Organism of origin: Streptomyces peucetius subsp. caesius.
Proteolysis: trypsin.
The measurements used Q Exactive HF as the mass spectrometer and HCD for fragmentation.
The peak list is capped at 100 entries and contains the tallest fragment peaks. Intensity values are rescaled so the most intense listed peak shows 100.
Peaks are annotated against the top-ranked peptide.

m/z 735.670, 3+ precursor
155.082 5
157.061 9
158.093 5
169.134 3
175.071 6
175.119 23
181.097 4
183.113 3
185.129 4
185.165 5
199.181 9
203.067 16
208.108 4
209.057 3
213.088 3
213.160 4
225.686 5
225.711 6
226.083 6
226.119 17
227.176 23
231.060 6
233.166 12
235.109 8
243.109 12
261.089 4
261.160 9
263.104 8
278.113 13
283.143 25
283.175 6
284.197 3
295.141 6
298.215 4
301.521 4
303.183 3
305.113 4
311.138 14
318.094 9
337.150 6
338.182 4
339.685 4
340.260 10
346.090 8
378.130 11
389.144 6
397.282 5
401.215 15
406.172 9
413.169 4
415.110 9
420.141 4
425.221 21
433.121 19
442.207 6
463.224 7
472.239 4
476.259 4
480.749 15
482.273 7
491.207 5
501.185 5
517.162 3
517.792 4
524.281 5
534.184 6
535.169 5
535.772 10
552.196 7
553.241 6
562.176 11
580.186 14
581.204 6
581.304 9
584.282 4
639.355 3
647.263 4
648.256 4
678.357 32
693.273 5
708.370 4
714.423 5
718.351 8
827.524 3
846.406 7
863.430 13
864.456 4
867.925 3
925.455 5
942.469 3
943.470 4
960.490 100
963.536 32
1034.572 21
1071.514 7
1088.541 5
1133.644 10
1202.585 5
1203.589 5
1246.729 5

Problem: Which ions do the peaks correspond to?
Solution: int GP at 155.082, y1-17 at 158.093, a2 at 175.071, y1 at 175.119, b2 at 203.067, int QP at 226.119, int DD at 231.060, int FI-28 at 233.166, int DF-28 at 235.109, int NQ at 243.109, int FI at 261.160, int DF at 263.104, int YN at 278.113, int FY-28 at 283.143, int FY at 311.138, b3 at 318.094, y2 at 338.182, y6(2+) at 339.685, int DDD at 346.090, int DDF at 378.130, int YNQ at 406.172, b4-18 at 415.110, b4 at 433.121, y9-17(2+) at 472.239, y9(2+) at 480.749, y4 at 524.281, y10-18(2+) at 535.772, a5 at 552.196, int FYNQ at 553.241, b5-18 at 562.176, b5 at 580.186, y5 at 581.304, y6 at 678.357, b6 at 693.273, y7-17 at 718.351, y8-17 at 846.406, y8 at 863.430, y9-17 at 943.470, y9 at 960.490, y10-17 at 1071.514, y10 at 1088.541, y11 at 1202.585, y11+i at 1203.589

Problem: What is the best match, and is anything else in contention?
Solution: SDDDFIFYNQPQGPGVSYR, 99%